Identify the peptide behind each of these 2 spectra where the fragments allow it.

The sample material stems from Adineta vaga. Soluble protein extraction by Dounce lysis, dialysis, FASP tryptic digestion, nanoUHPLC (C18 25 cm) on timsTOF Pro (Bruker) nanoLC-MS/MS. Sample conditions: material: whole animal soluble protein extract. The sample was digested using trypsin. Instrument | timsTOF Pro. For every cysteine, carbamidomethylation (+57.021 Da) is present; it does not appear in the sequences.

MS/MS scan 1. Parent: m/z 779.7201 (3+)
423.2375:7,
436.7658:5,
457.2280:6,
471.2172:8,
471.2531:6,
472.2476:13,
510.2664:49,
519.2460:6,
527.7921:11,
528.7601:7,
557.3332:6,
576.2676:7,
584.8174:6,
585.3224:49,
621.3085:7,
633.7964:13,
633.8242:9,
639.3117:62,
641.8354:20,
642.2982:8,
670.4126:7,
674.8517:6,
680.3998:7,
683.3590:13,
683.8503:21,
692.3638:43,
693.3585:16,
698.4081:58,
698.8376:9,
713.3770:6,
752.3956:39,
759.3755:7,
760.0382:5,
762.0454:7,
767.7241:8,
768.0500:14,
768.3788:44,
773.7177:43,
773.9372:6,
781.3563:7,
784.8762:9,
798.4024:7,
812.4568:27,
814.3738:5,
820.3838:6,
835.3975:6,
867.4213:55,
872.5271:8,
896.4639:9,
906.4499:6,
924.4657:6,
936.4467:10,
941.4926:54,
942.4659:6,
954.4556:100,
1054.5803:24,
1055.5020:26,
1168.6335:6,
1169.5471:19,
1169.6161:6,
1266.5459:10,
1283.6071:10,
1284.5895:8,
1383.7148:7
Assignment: KLDDIINELNNTSDLESTFR (moderate, 75%)
Peak annotations: 423.24 y3+, 457.23 internal-LDDI, 471.22 internal-NELN, 471.25 b8++, 472.25 b4+, 510.27 y4+, 519.25 y9-H2O++, 527.79 b9++, 557.33 a5+, 576.27 y10-H2O++, 584.82 b10++, 585.32 b5+, 621.31 y5-H2O+, 639.31 y5+, 641.84 b11++, 642.30 y11++, 670.41 a6+, 680.40 b6-H2O+, 683.36 b12-H2O++, 683.85 b12-NH3++, 692.36 b12++, 698.41 b6+, 698.84 y12++, 752.40 y6+, 773.72 precursor-H2O+++, 784.88 b14-NH3++, 812.46 b7+, 820.38 y14++, 867.42 y7+, 924.47 b8-NH3+, 936.45 y8-H2O+, 941.49 b8+, 954.46 y8+, 1054.58 b9+, 1055.50 y9+, 1168.63 b10+, 1169.55 y10+, 1266.55 y11-NH3+, 1283.61 y11+, 1383.71 b12+

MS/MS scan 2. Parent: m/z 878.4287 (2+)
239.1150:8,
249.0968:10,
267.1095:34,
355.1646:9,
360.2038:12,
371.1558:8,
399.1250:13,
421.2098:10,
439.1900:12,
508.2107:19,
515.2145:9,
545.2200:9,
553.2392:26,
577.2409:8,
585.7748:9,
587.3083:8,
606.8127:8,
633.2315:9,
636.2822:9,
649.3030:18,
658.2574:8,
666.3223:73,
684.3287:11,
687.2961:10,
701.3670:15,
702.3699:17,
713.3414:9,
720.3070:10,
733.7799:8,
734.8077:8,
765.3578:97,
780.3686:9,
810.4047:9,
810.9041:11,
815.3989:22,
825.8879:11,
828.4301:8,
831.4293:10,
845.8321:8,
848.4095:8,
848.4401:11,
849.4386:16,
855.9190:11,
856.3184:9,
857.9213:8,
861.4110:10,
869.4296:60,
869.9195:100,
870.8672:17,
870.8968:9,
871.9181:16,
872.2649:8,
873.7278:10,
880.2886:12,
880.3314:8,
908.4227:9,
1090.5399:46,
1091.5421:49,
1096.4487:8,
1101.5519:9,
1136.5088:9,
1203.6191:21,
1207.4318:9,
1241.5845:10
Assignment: HETANINQFNAGVANR (moderate, 75%)
Peak annotations: 239.12 a2+, 249.10 b2-H2O+, 267.11 b2+, 360.20 y3+, 439.19 b4+, 553.24 b5+, 649.30 b12++, 666.32 b6+, 701.37 y7+, 780.37 b7+, 848.44 y8+, 869.43 precursor-H2O++, 869.92 precursor-NH3++, 908.42 b8+, 1090.54 y10+, 1091.54 y10+ 13C, 1203.62 y11+